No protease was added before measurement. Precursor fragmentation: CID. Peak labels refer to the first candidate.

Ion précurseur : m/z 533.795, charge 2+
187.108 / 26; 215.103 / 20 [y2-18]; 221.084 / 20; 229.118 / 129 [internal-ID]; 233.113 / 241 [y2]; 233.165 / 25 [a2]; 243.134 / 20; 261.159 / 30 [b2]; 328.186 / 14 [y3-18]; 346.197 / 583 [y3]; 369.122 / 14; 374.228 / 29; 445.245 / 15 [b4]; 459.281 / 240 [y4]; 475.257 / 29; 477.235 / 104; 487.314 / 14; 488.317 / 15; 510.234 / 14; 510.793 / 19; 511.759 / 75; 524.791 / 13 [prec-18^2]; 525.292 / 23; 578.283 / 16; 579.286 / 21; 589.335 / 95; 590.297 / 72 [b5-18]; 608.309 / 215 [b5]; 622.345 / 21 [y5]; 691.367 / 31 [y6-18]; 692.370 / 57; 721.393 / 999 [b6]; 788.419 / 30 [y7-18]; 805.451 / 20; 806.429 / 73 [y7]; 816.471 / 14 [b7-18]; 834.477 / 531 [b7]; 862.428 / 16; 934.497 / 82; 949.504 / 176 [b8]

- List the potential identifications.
    FLPSYIIDV [0.99]

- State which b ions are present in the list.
  b2, b4, b5, b6, b7 and b8.

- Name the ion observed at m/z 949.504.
  The peak at m/z 949.504 comes from b8, that is, the first 8 residues (FLPSYIID), charge 1+.